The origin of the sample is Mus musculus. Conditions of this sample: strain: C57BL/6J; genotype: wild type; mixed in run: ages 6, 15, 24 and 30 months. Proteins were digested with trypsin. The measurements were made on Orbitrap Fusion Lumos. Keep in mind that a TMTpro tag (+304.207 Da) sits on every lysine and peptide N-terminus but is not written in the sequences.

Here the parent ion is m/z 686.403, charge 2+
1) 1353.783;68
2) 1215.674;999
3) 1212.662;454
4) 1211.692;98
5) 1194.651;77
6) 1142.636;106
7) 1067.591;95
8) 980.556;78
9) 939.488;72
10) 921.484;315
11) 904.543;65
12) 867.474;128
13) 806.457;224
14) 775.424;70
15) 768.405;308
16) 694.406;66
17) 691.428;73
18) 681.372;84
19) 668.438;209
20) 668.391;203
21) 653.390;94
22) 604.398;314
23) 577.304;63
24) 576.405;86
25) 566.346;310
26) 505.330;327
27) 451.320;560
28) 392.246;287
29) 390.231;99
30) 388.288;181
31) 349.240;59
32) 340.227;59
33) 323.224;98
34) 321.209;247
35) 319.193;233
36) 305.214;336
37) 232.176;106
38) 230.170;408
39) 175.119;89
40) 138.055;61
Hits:
- SLEATDK	80%
Precursor neutral mass: 1370.791 Da
Peak labels:
- 305.214: tag ion
- 392.246: b1
- 451.320: y1
- 505.330: b2
- 566.346: y2
- 806.457: b5
- 867.474: y5
- 921.484: b6
- 980.556: y6